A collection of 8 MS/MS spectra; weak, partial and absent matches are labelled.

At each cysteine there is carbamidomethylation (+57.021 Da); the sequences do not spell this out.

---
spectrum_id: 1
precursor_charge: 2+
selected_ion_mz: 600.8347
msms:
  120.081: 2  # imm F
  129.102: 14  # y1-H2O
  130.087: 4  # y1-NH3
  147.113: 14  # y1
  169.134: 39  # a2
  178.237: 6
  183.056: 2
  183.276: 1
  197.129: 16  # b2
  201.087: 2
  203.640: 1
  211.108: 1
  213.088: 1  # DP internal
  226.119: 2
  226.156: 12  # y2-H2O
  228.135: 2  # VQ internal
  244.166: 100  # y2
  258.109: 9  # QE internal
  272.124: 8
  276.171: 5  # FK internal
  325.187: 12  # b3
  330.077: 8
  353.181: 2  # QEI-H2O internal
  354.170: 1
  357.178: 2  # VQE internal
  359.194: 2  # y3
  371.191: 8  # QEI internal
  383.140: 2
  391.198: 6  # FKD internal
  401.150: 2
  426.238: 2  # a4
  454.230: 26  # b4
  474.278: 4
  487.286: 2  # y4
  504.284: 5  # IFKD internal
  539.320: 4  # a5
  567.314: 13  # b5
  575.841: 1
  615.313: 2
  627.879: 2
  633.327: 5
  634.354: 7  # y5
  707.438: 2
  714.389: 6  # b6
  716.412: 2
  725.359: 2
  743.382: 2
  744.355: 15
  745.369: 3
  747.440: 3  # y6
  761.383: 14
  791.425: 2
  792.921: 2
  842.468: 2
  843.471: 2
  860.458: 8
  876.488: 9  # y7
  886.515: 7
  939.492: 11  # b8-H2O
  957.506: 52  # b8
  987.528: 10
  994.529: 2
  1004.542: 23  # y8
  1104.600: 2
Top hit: PVQEIFKDPK
Match probability: 0.99
Competing matches: -
Chemical formula: C56H89N13O16; Precursor error: -0.1 ppm; Source protein: Tyrosine--tRNA ligase (LOC113503429, A0A7E5WK95); Specificity: one end was not made by the enzyme

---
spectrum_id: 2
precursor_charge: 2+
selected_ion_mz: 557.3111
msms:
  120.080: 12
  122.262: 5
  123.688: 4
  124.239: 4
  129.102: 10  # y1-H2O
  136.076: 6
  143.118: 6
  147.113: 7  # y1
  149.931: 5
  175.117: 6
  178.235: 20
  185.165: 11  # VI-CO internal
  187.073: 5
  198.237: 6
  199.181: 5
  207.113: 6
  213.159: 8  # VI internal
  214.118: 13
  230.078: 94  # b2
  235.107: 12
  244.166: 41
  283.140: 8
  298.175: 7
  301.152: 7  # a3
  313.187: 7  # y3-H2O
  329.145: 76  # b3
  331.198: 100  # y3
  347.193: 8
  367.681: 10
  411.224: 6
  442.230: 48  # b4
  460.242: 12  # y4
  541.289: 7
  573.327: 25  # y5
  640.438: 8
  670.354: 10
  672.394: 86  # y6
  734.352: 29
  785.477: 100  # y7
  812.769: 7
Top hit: [+43.0058]-DAVIVLEPSK
Match probability: 0.85
Competing matches: -
Chemical formula: C49H84N12O17; Precursor error: -0.1 ppm; Source protein: Sulfide:quinone oxidoreductase, mitochondrial (LOC113494746, A0A7E5VLC4)

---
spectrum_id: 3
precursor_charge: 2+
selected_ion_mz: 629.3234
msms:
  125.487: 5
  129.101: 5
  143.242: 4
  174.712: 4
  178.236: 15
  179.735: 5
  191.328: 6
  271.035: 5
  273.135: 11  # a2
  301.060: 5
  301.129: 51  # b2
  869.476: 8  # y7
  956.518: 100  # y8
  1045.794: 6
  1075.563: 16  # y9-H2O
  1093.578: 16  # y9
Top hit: YHSQIEVQPR selected as M+1
Match probability: 0.75
Competing matches: -

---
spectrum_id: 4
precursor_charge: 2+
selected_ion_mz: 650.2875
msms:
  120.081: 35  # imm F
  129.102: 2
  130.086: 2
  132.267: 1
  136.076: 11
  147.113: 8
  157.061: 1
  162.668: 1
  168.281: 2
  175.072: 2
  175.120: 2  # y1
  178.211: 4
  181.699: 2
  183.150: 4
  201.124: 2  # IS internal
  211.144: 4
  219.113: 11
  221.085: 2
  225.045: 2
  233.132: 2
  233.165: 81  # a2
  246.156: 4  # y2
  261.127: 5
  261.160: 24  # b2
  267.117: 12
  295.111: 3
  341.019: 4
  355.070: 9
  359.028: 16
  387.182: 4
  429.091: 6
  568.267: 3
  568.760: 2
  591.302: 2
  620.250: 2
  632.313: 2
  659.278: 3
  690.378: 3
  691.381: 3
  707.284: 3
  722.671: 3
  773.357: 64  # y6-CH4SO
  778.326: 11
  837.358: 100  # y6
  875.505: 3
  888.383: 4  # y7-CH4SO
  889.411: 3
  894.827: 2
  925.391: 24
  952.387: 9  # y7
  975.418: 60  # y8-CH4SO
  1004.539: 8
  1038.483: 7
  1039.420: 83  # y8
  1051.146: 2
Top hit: FISDPW[+31.9898]M[+15.9949]EAR
Match probability: 0.75
Competing matches: FISDP[+15.9949]W[+31.9898]MEAR (prob. 0.10)
Localization is not certain.
Source protein: Cystathionine beta-synthase (LOC113504890, A0A7E5WSQ6)

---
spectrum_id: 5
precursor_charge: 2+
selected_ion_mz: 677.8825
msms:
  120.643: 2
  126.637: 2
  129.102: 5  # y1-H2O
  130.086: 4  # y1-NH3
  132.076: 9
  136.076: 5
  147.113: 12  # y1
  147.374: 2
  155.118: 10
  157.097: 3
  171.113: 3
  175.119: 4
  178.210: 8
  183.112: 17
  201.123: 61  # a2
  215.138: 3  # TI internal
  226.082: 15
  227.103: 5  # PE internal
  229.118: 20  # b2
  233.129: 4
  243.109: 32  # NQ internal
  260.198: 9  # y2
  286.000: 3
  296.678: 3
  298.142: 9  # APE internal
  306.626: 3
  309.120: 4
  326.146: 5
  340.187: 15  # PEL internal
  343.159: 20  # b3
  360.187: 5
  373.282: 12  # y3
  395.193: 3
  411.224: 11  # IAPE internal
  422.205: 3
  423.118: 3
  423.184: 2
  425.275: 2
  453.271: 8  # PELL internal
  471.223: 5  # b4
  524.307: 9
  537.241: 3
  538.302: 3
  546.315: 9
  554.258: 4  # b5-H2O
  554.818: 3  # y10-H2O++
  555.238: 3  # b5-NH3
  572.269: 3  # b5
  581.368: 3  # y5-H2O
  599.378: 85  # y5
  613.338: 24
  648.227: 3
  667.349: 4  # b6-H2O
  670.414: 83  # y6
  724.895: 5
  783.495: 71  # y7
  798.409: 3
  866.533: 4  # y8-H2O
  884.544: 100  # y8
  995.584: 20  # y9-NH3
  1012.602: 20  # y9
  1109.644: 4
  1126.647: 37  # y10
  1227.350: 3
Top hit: N[+0.9840]INQTIAPELLK
Match probability: 0.98
Competing matches: -
Chemical formula: C60H103N15O20; Precursor error: +0.0 ppm

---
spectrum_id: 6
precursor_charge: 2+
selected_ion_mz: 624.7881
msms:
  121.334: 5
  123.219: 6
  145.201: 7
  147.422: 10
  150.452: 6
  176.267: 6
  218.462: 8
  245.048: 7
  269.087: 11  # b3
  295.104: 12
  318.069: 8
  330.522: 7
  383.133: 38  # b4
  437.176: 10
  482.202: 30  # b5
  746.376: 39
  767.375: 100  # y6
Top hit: N[-17.0265]NGNVPMTYQK
Match probability: 0.10
Competing matches: NN[-17.0265]GNVPMTYQK (prob. 0.10); NNGN[-17.0265]VPMTYQK (prob. 0.05)
Localization is not certain.

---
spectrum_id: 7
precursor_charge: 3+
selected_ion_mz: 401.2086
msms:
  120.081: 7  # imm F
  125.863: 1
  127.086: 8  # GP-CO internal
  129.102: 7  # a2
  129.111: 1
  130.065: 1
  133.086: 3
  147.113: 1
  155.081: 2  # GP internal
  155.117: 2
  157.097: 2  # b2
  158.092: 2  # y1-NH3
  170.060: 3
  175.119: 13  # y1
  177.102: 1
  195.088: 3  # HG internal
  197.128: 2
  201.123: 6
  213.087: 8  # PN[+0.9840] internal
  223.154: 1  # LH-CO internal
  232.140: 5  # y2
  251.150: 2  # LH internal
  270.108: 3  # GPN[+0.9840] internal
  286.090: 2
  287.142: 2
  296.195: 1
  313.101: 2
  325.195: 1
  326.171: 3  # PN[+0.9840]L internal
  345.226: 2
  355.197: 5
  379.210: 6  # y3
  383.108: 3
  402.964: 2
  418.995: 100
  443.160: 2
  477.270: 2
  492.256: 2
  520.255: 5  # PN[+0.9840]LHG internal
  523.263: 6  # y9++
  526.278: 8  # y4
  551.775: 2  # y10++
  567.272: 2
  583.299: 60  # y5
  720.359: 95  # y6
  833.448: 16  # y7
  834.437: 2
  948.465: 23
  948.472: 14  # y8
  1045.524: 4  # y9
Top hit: VGPN[+0.9840]LHGFFGR
Match probability: 0.99
Competing matches: -
Chemical formula: C56H80N16O14; Precursor error: -0.0 ppm; Source protein: Cytochrome c (LOC113492628, A0A7E5VCH5)

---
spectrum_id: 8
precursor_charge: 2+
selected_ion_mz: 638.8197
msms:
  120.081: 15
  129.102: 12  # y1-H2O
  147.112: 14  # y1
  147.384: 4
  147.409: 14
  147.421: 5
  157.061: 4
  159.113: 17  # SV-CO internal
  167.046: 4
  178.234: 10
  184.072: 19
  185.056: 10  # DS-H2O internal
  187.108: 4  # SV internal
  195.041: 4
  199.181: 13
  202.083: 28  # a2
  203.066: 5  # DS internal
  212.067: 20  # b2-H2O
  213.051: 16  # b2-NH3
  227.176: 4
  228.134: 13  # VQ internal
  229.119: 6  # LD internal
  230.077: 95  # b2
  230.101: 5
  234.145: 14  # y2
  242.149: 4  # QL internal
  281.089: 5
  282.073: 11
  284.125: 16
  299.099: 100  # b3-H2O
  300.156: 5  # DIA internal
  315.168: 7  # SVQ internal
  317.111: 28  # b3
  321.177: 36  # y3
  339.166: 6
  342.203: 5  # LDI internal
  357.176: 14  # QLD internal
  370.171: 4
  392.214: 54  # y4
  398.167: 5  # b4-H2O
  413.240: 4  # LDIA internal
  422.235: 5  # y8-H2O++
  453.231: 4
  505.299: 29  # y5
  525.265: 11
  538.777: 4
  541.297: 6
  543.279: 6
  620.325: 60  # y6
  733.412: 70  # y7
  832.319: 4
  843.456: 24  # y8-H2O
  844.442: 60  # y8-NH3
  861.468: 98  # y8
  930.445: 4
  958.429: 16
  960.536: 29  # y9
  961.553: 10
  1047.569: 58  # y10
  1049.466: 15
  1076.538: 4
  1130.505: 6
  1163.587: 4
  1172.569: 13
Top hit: NDSVQLDIASSK
Match probability: 0.99
Competing matches: -
Chemical formula: C52H89N15O22; Precursor error: -4.5 ppm; Source protein: 40S ribosomal protein S4 (LOC113495374, A0A7E5VNH5); Specificity: one end was not made by the enzyme

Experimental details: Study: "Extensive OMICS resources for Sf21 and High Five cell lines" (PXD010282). Organisms in this study: Spodoptera frugiperda and Trichoplusia ni. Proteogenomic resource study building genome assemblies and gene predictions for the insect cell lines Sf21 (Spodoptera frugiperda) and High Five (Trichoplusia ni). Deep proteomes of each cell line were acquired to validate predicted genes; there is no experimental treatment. Peptides were produced with trypsin as the protease. Peaks come from MaxQuant's processed lists, in which most multiply charged fragments are given as 1+.